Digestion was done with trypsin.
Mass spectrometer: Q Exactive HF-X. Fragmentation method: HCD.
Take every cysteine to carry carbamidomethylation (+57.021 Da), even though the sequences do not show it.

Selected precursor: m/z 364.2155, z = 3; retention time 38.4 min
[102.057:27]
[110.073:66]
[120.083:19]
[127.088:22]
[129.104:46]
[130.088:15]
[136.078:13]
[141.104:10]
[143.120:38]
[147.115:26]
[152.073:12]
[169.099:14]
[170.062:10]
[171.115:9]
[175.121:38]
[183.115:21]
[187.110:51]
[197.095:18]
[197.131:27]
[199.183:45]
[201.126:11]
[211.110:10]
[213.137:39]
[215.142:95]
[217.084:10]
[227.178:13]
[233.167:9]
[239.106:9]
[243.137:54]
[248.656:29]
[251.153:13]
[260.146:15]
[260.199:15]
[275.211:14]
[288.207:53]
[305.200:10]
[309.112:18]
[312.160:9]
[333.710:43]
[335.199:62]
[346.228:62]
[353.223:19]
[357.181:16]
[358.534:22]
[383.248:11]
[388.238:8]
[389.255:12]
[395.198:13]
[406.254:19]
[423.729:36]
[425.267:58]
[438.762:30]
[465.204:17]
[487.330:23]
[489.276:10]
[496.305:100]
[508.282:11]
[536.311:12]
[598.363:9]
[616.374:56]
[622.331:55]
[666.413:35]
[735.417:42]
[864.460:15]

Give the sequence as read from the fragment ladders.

For precursor m/z 364.2155 and charge 3+: neutral mass 1089.625 Da.

From a start of water plus a proton (19.018), the y ions read from the C-terminal end:
y1 147.115: +128.097 = K
y2 275.211: +128.096 = K
y3 406.254: +131.043 = M
y5 622.331: +216.077 = maybe D + T, or E + S; order not shown
y6 735.417: +113.086 = L/I
y7 864.460: +129.043 = E
The last y ion falls 226.17 short of MH+, which corresponds to possibly L/I + L/I

Combined: [226.17]EL[216.077]MKK. These steps give only the mass of each gap. Mass does not tell L from I, so L stands for either.

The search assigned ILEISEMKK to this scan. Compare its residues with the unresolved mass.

226.17 = IL (calculated 226.168)
216.077 = SE (calculated 216.075)
Whole peptide: calculated 1089.610 Da, measured 1089.625.

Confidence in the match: 99%
What each peak is:
Imm-E	102.057
y_1-H2O	129.104
y_1-NH3	130.088
y_1	147.115
a_2	199.183
b_2	227.178
y_2	275.211
y_3	406.254
y_7-H2O^2	423.729
y_8^2	489.276
y_5	622.331
y_6	735.417
y_7	864.460